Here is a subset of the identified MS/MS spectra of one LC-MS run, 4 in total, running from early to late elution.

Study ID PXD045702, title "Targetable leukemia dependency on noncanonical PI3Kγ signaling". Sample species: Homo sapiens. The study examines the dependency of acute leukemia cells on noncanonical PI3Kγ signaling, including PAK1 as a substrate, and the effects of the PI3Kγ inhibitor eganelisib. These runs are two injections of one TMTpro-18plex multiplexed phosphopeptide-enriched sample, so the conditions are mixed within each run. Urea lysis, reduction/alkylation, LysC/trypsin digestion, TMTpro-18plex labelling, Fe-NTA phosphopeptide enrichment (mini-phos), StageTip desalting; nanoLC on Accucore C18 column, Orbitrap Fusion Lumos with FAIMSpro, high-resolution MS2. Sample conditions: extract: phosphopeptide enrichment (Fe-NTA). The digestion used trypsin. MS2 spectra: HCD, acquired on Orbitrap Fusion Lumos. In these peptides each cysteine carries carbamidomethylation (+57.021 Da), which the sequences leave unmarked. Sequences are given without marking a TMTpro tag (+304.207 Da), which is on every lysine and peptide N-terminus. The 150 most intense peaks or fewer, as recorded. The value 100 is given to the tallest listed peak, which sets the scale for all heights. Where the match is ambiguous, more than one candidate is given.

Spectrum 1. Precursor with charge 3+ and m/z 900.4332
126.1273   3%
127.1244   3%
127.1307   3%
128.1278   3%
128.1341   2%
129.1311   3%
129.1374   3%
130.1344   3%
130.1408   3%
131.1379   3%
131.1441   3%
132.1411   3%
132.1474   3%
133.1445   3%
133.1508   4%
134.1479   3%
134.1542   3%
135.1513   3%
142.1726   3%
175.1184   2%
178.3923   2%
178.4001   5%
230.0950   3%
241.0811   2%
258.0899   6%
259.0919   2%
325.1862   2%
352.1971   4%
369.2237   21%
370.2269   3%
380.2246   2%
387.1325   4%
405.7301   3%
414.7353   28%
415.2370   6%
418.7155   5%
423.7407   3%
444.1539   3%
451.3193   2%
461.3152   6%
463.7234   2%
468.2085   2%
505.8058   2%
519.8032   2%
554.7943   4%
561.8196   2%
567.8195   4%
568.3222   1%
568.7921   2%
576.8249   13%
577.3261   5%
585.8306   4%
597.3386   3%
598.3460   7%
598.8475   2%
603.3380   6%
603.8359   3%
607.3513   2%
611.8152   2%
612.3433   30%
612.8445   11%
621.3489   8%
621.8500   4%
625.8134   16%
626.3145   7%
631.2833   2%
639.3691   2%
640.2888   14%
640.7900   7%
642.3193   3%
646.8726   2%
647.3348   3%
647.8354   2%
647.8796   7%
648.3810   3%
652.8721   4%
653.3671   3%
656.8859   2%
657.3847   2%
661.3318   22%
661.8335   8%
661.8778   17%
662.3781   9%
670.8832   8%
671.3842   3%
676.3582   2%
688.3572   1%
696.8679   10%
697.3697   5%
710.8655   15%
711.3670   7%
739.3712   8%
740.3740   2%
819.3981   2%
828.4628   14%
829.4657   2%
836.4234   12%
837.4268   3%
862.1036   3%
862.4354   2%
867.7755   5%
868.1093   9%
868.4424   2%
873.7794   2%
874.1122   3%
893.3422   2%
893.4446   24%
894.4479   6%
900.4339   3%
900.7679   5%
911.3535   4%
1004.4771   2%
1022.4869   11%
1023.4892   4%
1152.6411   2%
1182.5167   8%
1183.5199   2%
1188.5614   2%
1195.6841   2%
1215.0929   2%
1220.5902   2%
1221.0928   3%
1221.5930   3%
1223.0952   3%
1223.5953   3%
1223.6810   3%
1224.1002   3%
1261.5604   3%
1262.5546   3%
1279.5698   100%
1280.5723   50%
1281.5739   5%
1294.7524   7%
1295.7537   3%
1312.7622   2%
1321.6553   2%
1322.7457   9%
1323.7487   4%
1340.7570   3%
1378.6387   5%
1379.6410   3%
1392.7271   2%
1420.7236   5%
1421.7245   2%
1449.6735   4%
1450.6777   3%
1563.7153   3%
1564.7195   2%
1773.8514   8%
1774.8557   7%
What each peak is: 175.1184 (y1 +R), 369.2237 (y3 +PP), 642.3193 (y6 +GSE), 739.3712 (y7 +P), 836.4234 (y8 +P), 418.7155 (y8++), 893.4446 (y9 +G), 1022.4869 (y10 +E), 1182.5167 (y11 +C), 1279.5698 (y12 +P), 640.2888 (y12++), 1378.6387 (y13 +V), 1449.6735 (y14 +A), 1563.7153 (y15 +N), 1773.8514 (y17 +PL), 461.3152 (b1 +R), 380.2246 (b5++), 463.7234 (b6++ +S[Phospho]), 568.7921 (b8++ +PL), 625.8134 (b9++ +N), 1321.6553 (b10 +A), 661.3318 (b10++), 1420.7236 (b11 +V), 710.8655 (b11++), 352.1971 (y3-NH3), 819.3981 (y8-NH3), 1004.4771 (y10-H2O), 1261.5604 (y12-H2O), 631.2833 (y12-H2O++), 828.4628 (b6-H3PO4), 414.7353 (b6-H3PO4++), 519.8032 (b8-H3PO4++), 1152.6411 (b9-H3PO4), 576.8249 (b9-H3PO4++), 1223.6810 (b10-H3PO4), 612.3433 (b10-H3PO4++), 1322.7457 (b11-H3PO4), 661.8778 (b11-H3PO4++), 1392.7271 (a11), 867.7755 (p-H3PO4+++), 900.4339 (p+++), 230.0950 (int(PC-CO)), 258.0899 (int(PC)), 325.1862 (int(PLN)), 387.1325 (int(PCE)), 444.1539 (int(PCEG)), 468.2085 (int(PPGSE)), 126.1273 (tag reporter), 127.1244 (tag reporter), 127.1307 (tag reporter), 128.1278 (tag reporter), 128.1341 (tag reporter), 129.1311 (tag reporter), 129.1374 (tag reporter), 130.1344 (tag reporter), 130.1408 (tag reporter), 131.1379 (tag reporter), 131.1441 (tag reporter), 132.1411 (tag reporter), 132.1474 (tag reporter), 133.1445 (tag reporter), 133.1508 (tag reporter), 134.1479 (tag reporter), 134.1542 (tag reporter), 135.1513 (tag reporter), 259.0919 (int(PC) M+1), 370.2269 (y3 M+1), 415.2370 (b6-H3PO4++ M+1), 577.3261 (b9-H3PO4++ M+1), 612.8445 (b10-H3PO4++ M+1), 626.3145 (b9++ M+1), 640.7900 (y12++ M+1), 661.8335 (b10++ M+1), 662.3781 (b11-H3PO4++ M+1), 711.3670 (b11++ M+1), 740.3740 (y7 M+1), 829.4657 (b6-H3PO4 M+1), 837.4268 (y8 M+1), 868.1093 (p-H3PO4+++ M+1), 868.4424 (p-H3PO4+++ M+2), 894.4479 (y9 M+1), 900.7679 (p+++ M+1), 1023.4892 (y10 M+1), 1183.5199 (y11 M+1), 1262.5546 (y12-H2O M+1), 1280.5723 (y12 M+1), 1281.5739 (y12 M+2), 1323.7487 (b11-H3PO4 M+1), 1379.6410 (y13 M+1), 1421.7245 (b11 M+1), 1450.6777 (y14 M+1), 1564.7195 (y15 M+1), 1774.8557 (y17 M+1)
Assignment: RPGGSS[Phospho]PLNAVPCEGPPGSEPPR
Est. probability: 0.98
Mods: phosphorylation on S6
Explained intensity: 79%
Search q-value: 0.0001
Taxon: Homo sapiens
Precursor neutral mass: 2698.278 Da
Order not fixed by the main ion series: P2-S5, P7-L8, G18-E20

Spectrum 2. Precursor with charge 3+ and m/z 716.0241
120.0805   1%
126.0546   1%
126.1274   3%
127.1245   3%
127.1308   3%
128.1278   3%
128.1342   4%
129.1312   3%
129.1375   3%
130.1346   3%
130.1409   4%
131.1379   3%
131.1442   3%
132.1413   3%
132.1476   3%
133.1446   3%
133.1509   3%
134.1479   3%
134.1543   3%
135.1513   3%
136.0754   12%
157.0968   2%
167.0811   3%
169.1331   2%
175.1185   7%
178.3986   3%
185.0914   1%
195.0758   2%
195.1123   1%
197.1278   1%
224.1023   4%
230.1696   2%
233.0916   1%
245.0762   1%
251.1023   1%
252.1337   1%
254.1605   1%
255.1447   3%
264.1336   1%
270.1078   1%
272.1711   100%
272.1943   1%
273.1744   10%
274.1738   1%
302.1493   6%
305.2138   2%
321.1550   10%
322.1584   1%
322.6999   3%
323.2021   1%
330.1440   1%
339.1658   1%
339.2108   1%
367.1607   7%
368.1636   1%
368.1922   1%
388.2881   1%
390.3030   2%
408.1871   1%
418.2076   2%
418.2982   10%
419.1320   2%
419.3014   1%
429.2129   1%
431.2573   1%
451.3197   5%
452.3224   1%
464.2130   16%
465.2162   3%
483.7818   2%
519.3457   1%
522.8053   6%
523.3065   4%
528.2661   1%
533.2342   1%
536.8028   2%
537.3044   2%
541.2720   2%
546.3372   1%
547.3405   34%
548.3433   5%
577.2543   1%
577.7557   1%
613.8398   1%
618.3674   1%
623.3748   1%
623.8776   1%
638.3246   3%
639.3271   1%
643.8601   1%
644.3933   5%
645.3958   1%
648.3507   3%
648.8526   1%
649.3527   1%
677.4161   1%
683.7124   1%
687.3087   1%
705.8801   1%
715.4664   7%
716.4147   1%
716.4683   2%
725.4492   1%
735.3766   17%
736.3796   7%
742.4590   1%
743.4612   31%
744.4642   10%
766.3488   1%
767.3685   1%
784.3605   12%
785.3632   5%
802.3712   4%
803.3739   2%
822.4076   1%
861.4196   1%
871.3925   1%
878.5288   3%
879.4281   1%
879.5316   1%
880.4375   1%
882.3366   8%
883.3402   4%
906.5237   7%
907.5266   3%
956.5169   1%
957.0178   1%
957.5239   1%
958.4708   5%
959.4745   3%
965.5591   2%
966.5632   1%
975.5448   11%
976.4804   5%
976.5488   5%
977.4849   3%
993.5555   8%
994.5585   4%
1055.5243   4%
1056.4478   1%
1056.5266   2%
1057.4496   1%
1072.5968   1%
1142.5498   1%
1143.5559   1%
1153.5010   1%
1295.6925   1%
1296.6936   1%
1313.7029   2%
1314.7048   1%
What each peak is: 175.1185 (y1 +R), 272.1711 (y2 +P), 541.2720 (y5 +PGD), 638.3246 (y6 +P), 735.3766 (y7 +P), 368.1922 (y7++), 1056.4478 (y10 +PGS[Phospho]), 1153.5010 (y11 +P), 577.2543 (y11++), 418.2982 (b1 +L), 547.3405 (b2 +E), 644.3933 (b3 +P), 743.4612 (b4 +V), 906.5237 (b5 +Y), 993.5555 (b6 +S), 254.1605 (y2-H2O), 255.1447 (y2-NH3), 861.4196 (y9-H3PO4), 958.4708 (y10-H3PO4), 1055.5243 (y11-H3PO4), 528.2661 (y11-H3PO4++), 1142.5498 (y12-H3PO4), 725.4492 (b4-H2O), 975.5448 (b6-H2O), 1072.5968 (b7-H2O), 1313.7029 (b10-H3PO4), 390.3030 (a1), 519.3457 (a2), 715.4664 (a4), 878.5288 (a5), 965.5591 (a6), 157.0968 (int(SP-CO)), 167.0811 (int(SP-H2O)), 169.1331 (int(PV-CO)), 185.0914 (int(SP)), 195.1123 (int(PP)), 197.1278 (int(PV)), 233.0916 (int(YS-H2O)), 251.1023 (int(YS)), 252.1337 (int(PPG)), 270.1078 (int(PGD)), 339.1658 (int(SPPG)), 367.1607 (int(PPGD)), 419.1320 (int(PPGS[Phospho])), 464.2130 (int(PPPGD)), 136.0754 (immonium Y), 305.2138 (cleaved tag), 126.1274 (tag reporter), 127.1245 (tag reporter), 127.1308 (tag reporter), 128.1278 (tag reporter), 128.1342 (tag reporter), 129.1312 (tag reporter), 129.1375 (tag reporter), 130.1346 (tag reporter), 130.1409 (tag reporter), 131.1379 (tag reporter), 131.1442 (tag reporter), 132.1413 (tag reporter), 132.1476 (tag reporter), 133.1446 (tag reporter), 133.1509 (tag reporter), 134.1479 (tag reporter), 134.1543 (tag reporter), 135.1513 (tag reporter), 273.1744 (y2 M+1), 368.1636 (int(PPGD) M+1), 419.3014 (b1 M+1), 465.2162 (int(PPPGD) M+1), 548.3433 (b2 M+1), 577.7557 (y11++ M+1), 639.3271 (y6 M+1), 645.3958 (b3 M+1), 716.4683 (a4 M+1), 736.3796 (y7 M+1), 744.4642 (b4 M+1), 879.5316 (a5 M+1), 907.5266 (b5 M+1), 959.4745 (y10-H3PO4 M+1), 966.5632 (a6 M+1), 976.5488 (b6-H2O M+1), 994.5585 (b6 M+1), 1056.5266 (y11-H3PO4 M+1), 1057.4496 (y10 M+1), 1143.5559 (y12-H3PO4 M+1), 1314.7048 (b10-H3PO4 M+1)
Assignment: LEPVYSPPGS[Phospho]PPPGDPR
Est. probability: 0.90
Runners-up: LEPVYS[Phospho]PPGSPPPGDPR [0.10]
Localization is not certain.
Mods: phosphorylation on S10
Explained intensity: 76%
Taxon: Homo sapiens
Precursor neutral mass: 2145.050 Da
Order not fixed by the main ion series: P8-S10, P13-D15

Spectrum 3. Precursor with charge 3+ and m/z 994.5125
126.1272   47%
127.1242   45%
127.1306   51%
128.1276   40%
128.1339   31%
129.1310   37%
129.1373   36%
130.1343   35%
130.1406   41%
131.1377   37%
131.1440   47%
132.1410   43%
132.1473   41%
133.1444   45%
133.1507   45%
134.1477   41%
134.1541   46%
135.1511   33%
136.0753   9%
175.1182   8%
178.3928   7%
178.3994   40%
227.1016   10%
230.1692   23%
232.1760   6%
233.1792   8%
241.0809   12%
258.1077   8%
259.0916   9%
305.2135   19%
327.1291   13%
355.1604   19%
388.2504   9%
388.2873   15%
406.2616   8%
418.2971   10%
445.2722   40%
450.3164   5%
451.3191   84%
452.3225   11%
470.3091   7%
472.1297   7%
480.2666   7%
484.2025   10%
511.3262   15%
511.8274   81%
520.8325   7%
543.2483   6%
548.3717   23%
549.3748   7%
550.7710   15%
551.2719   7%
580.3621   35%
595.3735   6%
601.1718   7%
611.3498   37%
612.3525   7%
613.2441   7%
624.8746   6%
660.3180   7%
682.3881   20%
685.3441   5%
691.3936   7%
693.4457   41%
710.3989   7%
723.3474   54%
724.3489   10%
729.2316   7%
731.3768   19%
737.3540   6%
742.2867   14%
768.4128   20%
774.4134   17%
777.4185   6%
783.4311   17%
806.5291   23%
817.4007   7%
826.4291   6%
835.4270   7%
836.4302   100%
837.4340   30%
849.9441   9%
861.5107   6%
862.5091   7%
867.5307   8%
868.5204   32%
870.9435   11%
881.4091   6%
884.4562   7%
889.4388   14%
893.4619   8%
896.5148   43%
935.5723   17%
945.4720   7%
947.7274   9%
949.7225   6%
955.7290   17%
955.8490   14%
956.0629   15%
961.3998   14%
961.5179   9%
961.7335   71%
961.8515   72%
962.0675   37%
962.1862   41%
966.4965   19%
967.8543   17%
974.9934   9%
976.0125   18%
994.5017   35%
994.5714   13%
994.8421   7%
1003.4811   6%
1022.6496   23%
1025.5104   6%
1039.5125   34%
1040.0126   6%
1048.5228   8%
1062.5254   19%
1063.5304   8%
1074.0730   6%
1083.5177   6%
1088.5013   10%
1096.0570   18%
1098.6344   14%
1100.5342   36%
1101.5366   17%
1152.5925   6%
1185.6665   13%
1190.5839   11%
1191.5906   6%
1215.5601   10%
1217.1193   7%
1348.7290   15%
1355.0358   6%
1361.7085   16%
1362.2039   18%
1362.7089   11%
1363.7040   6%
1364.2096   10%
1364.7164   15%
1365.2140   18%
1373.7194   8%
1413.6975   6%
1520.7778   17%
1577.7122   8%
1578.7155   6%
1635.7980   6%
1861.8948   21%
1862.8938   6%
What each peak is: 451.3191 (y1 +K), 580.3621 (y2 +E), 693.4457 (y3 +I), 806.5291 (y4 +I), 935.5723 (y5 +E), 1098.6344 (y6 +Y), 1185.6665 (y7 +S), 1348.7290 (y8 +Y), 1520.7778 (y10 +GD), 1635.7980 (y11 +D), 1861.8948 (y13 +PE), 406.2616 (b1 +T), 470.3091 (b3++ +TK), 731.3768 (b7++), 817.4007 (b9++ +GD), 1088.5013 (b13++), 1022.6496 (b4-H3PO4), 511.8274 (b4-H3PO4++), 624.8746 (b6-H3PO4++), 682.3881 (b7-H3PO4++), 768.4128 (b9-H3PO4++), 849.9441 (b10-H3PO4++), 893.4619 (b11-H3PO4++), 974.9934 (b12-H3PO4++), 1039.5125 (b13-H3PO4++), 1096.0570 (b14-H3PO4++), 1152.5925 (b15-H3PO4++), 1217.1193 (b16-H3PO4++), 961.8515 (p-H3PO4+++), 136.0753 (immonium Y), 305.2135 (cleaved tag), 126.1272 (tag reporter), 127.1242 (tag reporter), 127.1306 (tag reporter), 128.1276 (tag reporter), 128.1339 (tag reporter), 129.1310 (tag reporter), 129.1373 (tag reporter), 130.1343 (tag reporter), 130.1406 (tag reporter), 131.1377 (tag reporter), 131.1440 (tag reporter), 132.1410 (tag reporter), 132.1473 (tag reporter), 133.1444 (tag reporter), 133.1507 (tag reporter), 134.1477 (tag reporter), 134.1541 (tag reporter), 135.1511 (tag reporter), 452.3225 (y1 M+1), 962.1862 (p-H3PO4+++ M+1), 1040.0126 (b13-H3PO4++ M+1), 1862.8938 (y13 M+1)
Assignment: TTKT[Phospho]PEDGDYSYEIIEK
Est. probability: 0.98
Mods: phosphorylation on T4
Explained intensity: 51%
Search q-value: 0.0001
Taxon: Homo sapiens
Precursor neutral mass: 2980.516 Da
Order not fixed by the main ion series: T2-K3, P5-E6, G8-D9

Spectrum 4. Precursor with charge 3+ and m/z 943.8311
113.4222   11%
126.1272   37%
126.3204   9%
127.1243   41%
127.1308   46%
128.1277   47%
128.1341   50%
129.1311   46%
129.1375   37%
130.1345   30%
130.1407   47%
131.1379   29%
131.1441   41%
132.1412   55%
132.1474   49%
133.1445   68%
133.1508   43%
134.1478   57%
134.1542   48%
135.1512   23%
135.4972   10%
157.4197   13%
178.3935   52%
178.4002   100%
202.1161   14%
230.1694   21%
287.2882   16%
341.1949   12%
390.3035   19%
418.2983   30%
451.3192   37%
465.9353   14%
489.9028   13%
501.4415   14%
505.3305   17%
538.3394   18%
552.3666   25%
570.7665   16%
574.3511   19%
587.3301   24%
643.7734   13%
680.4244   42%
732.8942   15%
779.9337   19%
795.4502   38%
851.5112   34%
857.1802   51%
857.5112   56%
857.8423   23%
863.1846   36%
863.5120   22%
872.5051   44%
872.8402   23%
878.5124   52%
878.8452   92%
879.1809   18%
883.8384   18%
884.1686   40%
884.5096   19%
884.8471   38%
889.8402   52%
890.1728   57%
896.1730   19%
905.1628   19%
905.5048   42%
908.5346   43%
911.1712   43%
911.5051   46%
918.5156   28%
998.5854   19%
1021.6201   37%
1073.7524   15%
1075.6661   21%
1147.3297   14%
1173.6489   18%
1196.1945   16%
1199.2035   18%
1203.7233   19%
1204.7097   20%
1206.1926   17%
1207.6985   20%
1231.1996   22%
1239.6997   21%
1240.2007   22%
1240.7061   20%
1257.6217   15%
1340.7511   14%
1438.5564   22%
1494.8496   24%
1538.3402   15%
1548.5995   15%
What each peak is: 451.3192 (y1 +K), 552.3666 (y2 +T), 680.4244 (y3 +Q), 795.4502 (y4 +D), 908.5346 (y5 +L), 1021.6201 (y6 +I), 779.9337 (y11++), 418.2983 (b1 +I), 505.3305 (b2 +S), 1203.7233 (y8-CH4SO), 1494.8496 (y11-CH4SO), 574.3511 (b3-H3PO4), 1173.6489 (b5-H3PO4), 587.3301 (b5-H3PO4++), 732.8942 (b8-H3PO4++), 390.3035 (a1), 911.1712 (p-H3PO4+++), 126.1272 (tag reporter), 127.1243 (tag reporter), 127.1308 (tag reporter), 128.1277 (tag reporter), 128.1341 (tag reporter), 129.1311 (tag reporter), 129.1375 (tag reporter), 130.1345 (tag reporter), 130.1407 (tag reporter), 131.1379 (tag reporter), 131.1441 (tag reporter), 132.1412 (tag reporter), 132.1474 (tag reporter), 133.1445 (tag reporter), 133.1508 (tag reporter), 134.1478 (tag reporter), 134.1542 (tag reporter), 135.1512 (tag reporter), 911.5051 (p-H3PO4+++ M+1)
Assignment: ISS[Phospho]KS[Phospho]PGHM[Oxidation]VILDQTK
Est. probability: 0.95
Runners-up: IS[Phospho]SKS[Phospho]PGHM[Oxidation]VILDQTK [0.05]
Localization is not certain.
Mods: phosphorylation on S3, phosphorylation on S5 and oxidation on M9
Explained intensity: 47%
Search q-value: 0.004
Taxon: Homo sapiens
Precursor neutral mass: 2828.471 Da
Order not fixed by the main ion series: S3-S5, P6-V10